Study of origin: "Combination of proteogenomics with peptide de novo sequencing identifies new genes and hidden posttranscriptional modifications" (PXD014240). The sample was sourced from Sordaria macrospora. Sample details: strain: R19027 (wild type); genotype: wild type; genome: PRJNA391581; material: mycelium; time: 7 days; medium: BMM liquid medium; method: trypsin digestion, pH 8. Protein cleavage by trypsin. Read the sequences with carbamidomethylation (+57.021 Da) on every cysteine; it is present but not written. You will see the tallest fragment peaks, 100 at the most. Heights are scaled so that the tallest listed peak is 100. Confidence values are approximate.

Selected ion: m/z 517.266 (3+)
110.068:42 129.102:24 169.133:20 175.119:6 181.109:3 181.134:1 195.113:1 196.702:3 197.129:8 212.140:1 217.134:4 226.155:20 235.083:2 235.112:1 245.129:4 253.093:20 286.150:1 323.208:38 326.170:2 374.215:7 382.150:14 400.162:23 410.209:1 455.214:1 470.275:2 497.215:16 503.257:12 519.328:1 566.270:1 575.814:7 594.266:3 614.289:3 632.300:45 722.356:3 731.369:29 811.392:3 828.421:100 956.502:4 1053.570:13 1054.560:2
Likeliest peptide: HDFPPKPVEEAQR [99%]
Mods: none
Formula: C69H104N20O21
Explained intensity: 83%
Backbone bonds with an ion: 10 of 12
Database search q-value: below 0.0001
From protein: Uncharacterized protein (SMACR_01511, A0A8S8ZJU7)
Position in protein: 518-530
Organism: Sordaria macrospora
Neutral mass: 1548.776 Da
Order not shown by the fragments: H1-D2, A11-Q12
Annotated peaks: y7 at 828.421, y5 at 632.300, internal-PPK at 323.208, y6 at 731.369, b3 at 400.162, b2 at 253.093, internal-PV-CO at 169.133, internal-PK at 226.155, b4 at 497.215, b3-H2O at 382.150, y9 at 1053.570, y4 at 503.257, internal-PV at 197.129, y3 at 374.215, y10^2 at 575.814, y1 at 175.119, internal-FP-CO at 217.134, internal-FP at 245.129, y5-H2O at 614.289, b6 at 722.356, b5 at 594.266, y7-NH3 at 811.392, internal-PVE at 326.170, internal-FPPK at 470.275, b2-H2O at 235.083, a5 at 566.270, internal-PP at 195.113, y2-NH3 at 286.150, b7^2 at 410.209, internal-PVEE at 455.214, internal-PPKPV at 519.328